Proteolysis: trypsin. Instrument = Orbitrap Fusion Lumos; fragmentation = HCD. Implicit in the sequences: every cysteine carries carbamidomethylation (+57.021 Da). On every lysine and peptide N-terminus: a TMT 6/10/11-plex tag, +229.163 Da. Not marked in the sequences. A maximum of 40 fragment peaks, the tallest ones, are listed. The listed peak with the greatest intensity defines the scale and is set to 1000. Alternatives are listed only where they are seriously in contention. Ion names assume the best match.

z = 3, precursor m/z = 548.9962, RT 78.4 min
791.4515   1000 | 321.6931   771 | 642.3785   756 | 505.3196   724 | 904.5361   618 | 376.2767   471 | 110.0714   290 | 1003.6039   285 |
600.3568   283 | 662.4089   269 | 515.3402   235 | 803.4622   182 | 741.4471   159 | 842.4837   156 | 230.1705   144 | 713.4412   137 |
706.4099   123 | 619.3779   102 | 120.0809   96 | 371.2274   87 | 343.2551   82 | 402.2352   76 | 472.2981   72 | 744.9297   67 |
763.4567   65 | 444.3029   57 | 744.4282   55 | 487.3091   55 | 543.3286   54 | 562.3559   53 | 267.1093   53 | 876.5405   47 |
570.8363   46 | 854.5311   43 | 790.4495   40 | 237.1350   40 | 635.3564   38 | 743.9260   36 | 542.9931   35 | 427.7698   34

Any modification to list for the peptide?
Modifications to report: none.

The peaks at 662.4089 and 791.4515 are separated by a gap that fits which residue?
The observed gap, 129.0426, agrees with the residue mass of glutamate (E), 129.0426.

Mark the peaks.
  376.2767 y1 +K
  505.3196 y2 +E
  642.3785 y3 +H
  321.6931 y3^2
  741.4471 y4 +V
  371.2274 y4^2
  854.5311 y5 +L
  427.7698 y5^2
  343.2551 b1 +L
  444.3029 b2 +T
  515.3402 b3 +A
  662.4089 b4 +F
  791.4515 b5 +E
  904.5361 b6 +L
  1003.6039 b7 +V
  570.8363 b8^2 +H
  635.3564 b9^2 +E
  487.3091 y2-18
  763.4567 a5
  876.5405 a6
  542.9931 precursor-18^3
  237.1350 internal VH
  267.1093 internal HE
  110.0714 imm. H
  120.0809 imm. F
  230.1705 cleaved tag
  543.3286 precursor-18^3 13C

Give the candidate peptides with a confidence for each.
LTAFELVHEK
Probability: 99%
Other contenders: none in contention
Probably co-isolated: LEQIEPSGWK (3+), giving b2 472.2981, y2 562.3559, b3 600.3568, y3 619.3779, y4 706.4099, b4 713.4412, y5 803.4622, b5 842.4837